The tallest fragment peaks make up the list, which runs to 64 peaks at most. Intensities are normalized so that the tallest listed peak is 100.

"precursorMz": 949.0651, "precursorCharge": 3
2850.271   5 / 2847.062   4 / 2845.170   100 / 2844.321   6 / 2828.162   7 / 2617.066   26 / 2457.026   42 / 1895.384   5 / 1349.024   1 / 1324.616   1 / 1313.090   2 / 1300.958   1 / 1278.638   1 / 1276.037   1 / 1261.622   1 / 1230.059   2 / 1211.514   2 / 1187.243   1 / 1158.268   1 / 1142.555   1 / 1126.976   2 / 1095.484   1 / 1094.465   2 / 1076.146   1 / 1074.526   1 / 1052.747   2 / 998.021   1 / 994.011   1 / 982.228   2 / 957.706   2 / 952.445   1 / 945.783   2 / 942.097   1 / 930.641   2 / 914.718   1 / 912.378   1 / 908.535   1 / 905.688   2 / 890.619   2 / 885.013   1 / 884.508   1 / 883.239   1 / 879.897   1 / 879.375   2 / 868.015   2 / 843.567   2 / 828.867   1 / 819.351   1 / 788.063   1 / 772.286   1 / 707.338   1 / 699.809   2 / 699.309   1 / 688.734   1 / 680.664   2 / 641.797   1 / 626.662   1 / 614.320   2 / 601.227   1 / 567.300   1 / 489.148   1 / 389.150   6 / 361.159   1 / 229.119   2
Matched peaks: 567.300 -> y(4) | 641.797 -> y(11)²⁺ | 699.309 -> y(12)²⁺ | 828.867 -> y(14)²⁺ | 879.375 -> y(15)²⁺ | 1094.465 -> y(19)²⁺ | 2457.026 -> y(22) | 2617.066 -> y(23) | 229.119 -> b(2) | 389.150 -> b(3) | 601.227 -> b(5) | 361.159 -> a(3) | 2845.170 -> parent
Leading candidate: IDC[Carbamidomethyl]PDGSDEVTC[Carbamidomethyl]VDAC[Carbamidomethyl]SKPGDFLC[Carbamidomethyl]K
Reliability: 90%
Modified residues: carbamidomethylation on C3, carbamidomethylation on C12, carbamidomethylation on C16 and carbamidomethylation on C24; Formula: C115H181N31O45S4; Monoisotopic mass: 2844.1711 Da; Error: +0.8 ppm; Share of listed intensity explained: 66%; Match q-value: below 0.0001; Protein match: Low-density lipoprotein receptor-related protein 2 isoform X1 (si:dkey-88l16.3, A0A9R0A8Y0); Stretches of unproven order: I1-D2, P4-D5, S7-V10, C12-V13, A15-D21, F22-K25

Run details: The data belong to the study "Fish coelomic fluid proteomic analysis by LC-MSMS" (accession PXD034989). Protease for the digest: trypsin. Spectra were acquired on timsTOF Pro.